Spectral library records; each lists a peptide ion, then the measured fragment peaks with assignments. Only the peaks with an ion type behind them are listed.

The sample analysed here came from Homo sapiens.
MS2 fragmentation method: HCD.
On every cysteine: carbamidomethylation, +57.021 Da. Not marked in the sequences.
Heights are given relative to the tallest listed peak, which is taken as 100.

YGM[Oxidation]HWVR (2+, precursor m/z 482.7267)
110.072 / 11.38 [immonium H]; 136.076 / 81.69 [immonium Y]; 175.120 / 37.74 [y(1)+]; 193.096 / 3.99 [a(2)+]; 221.093 / 17.41 [b(2)+];
274.187 / 15.25 [y(2)+]; 299.168 / 29.81 [y(4)++]; 340.686 / 16.71 [y(5)-CH4SO++]; 368.132 / 4.10 [b(3)+]; 369.196 / 41.16 [y(6)-CH4SO++];
372.684 / 17.90 [y(5)++]; 401.194 / 32.32 [y(6)++]; 450.728 / 100.00 [p-CH4SO++]; 460.269 / 38.04 [y(3)+]; 473.720 / 3.63 [p-H2O++];
597.328 / 53.03 [y(4)+]; 680.365 / 6.25 [y(5)-CH4SO+]; 737.387 / 26.86 [y(6)-CH4SO+]; 744.365 / 4.02 [y(5)+]; 801.390 / 18.14 [y(6)+]
Posterior probability: 0.99

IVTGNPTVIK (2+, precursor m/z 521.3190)
129.103 / 13.37 [y(1)-H2O+]; 130.087 / 7.13 [y(1)-NH3+]; 131.082 / 2.26 [int TG-CO]; 147.113 / 11.35 [y(1)+]; 159.077 / 3.46 [int TG];
173.129 / 4.43 [int VT-CO]; 181.098 / 2.73 [int PT-H2O]; 185.165 / 100.00 [a(2)+]; 199.108 / 2.46 [int PT]; 201.124 / 4.72 [int VT];
213.160 / 31.74 [b(2)+]; 260.198 / 6.29 [y(2)+]; 273.120 / 4.91 [int TGN]; 280.166 / 4.12 [int PTV-H2O]; 298.176 / 5.91 [int PTV];
314.209 / 2.40 [b(3)+]; 359.266 / 3.66 [y(3)+]; 372.189 / 2.13 [int VTGN]; 411.261 / 3.49 [int PTVI]; 455.772 / 4.93 [y(9)-H2O++];
557.367 / 25.27 [y(5)+]; 665.359 / 3.11 [b(7)-H2O+]; 666.348 / 2.11 [b(7)-NH3+]; 671.411 / 5.42 [y(6)+]; 683.374 / 5.13 [b(7)+];
728.431 / 16.86 [y(7)+]; 811.467 / 2.58 [y(8)-H2O+]; 829.479 / 91.50 [y(8)+]; 910.535 / 2.12 [y(9)-H2O+]; 928.548 / 13.70 [y(9)+]
Posterior probability: 0.99

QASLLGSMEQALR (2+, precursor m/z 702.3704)
172.108 / 12.10 [a(2)+]; 173.128 / 5.38 [int SL-CO]; 175.119 / 14.87 [y(1)+]; 182.092 / 9.12 [b(2)-H2O+]; 183.076 / 4.60 [b(2)-NH3+];
200.103 / 17.70 [b(2)+]; 201.124 / 3.39 [int SL]; 269.124 / 16.17 [b(3)-H2O+]; 270.109 / 6.76 [b(3)-NH3+]; 287.135 / 11.76 [b(3)+];
288.203 / 4.11 [y(2)+]; 359.241 / 4.22 [y(3)+]; 372.224 / 3.97 [a(4)+]; 382.209 / 12.45 [b(4)-H2O+]; 383.192 / 8.73 [b(4)-NH3+];
400.220 / 4.10 [b(4)+]; 487.298 / 11.62 [y(4)+]; 616.343 / 5.00 [y(5)+]; 693.365 / 10.25 [p-H2O++]; 747.384 / 9.15 [y(6)+];
834.415 / 12.85 [y(7)+]; 873.426 / 4.08 [y(8)-H2O+]; 874.415 / 3.23 [y(8)-NH3+]; 891.435 / 100.00 [y(8)+]; 1004.519 / 43.19 [y(9)+];
1117.603 / 11.18 [y(10)+]; 1204.636 / 30.22 [y(11)+]; 1275.677 / 4.02 [y(12)+]
Posterior probability: 0.99

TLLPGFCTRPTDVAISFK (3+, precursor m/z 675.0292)
183.149 / 5.52 [int LP-CO]; 187.144 / 56.74 [a(2)+]; 199.180 / 8.78 [int LL-CO]; 211.144 / 4.63 [int LP]; 215.139 / 53.47 [b(2)+];
227.175 / 3.93 [int LL]; 294.181 / 8.48 [y(2)+]; 328.223 / 5.24 [b(3)+]; 381.212 / 11.71 [y(3)+]; 494.298 / 3.33 [y(4)+];
565.955 / 44.85 [y(15)+++]; 603.648 / 4.75 [y(16)+++]; 603.984 / 6.43 [y(16)+++ iso1]; 664.404 / 5.33 [y(6)+]; 697.859 / 4.67 [y(12)++];
719.331 / 3.88 [int PGFCTR]; 771.391 / 5.18 [y(13)++]; 799.902 / 18.90 [y(14)++]; 839.914 / 4.35 [y(15)-NH3++]; 848.428 / 100.00 [y(15)++];
904.969 / 17.81 [y(16)++]; 977.522 / 4.46 [y(9)+]
Posterior probability: 0.99